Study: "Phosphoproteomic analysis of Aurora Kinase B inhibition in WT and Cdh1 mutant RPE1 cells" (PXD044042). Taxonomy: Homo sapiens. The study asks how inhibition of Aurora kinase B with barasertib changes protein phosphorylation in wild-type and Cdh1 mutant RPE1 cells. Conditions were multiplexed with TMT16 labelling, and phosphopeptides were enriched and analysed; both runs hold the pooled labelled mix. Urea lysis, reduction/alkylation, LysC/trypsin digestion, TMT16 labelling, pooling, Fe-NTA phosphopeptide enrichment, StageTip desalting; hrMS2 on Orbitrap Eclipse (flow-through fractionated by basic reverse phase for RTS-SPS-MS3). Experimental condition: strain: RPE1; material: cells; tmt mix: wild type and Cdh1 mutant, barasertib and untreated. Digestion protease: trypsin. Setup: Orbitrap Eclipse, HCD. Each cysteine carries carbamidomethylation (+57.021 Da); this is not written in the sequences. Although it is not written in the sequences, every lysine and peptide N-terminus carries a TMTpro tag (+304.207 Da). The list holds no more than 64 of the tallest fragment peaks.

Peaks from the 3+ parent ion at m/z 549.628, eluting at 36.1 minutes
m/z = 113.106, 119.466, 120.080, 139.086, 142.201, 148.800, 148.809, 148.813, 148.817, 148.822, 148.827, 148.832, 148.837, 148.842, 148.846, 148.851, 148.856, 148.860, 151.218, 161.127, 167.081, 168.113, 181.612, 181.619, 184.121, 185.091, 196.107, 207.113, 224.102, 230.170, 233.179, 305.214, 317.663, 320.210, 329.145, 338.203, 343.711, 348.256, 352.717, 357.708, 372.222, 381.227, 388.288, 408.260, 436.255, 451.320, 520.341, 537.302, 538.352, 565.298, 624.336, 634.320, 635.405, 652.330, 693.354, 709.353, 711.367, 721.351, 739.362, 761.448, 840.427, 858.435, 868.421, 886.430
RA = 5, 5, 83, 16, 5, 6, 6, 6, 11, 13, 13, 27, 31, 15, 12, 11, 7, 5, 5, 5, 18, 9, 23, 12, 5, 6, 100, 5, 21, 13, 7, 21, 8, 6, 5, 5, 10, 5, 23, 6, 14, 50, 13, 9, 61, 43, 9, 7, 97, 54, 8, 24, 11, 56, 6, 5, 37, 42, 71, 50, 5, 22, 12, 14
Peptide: MESSFGS(-h2o)PSK - very likely, 90%
Modified residues: dehydration on S7
Calculated monoisotopic mass: 1645.8631 Da
Explained intensity: 68%
Bonds covered: 9 of 9
Protein match: Activating transcription factor 7-interacting protein 1 (ATF7IP, Q6VMQ6)
Organism: Homo sapiens
Matched peaks: 120.08 immonium F, 139.09 int. S(-h2o)P-28, 167.08 int. S(-h2o)P, 185.09 int. PS, 224.10 int. GS(-h2o)P, 305.21 cleaved tag, 343.71 y4-18(2+), 352.72 y4(2+), 372.22 y5-18(2+), 381.23 y5(2+), 408.26 a1, 436.26 b1, 451.32 y1, 520.34 y2-18, 537.30 a2, 538.35 y2, 565.30 b2, 624.34 a3, 634.32 b3-18, 635.41 y3, 652.33 b3, 711.37 a4, 721.35 b4-18, 739.36 b4, 761.45 y5, 858.44 a5, 868.42 b5-18, 886.43 b5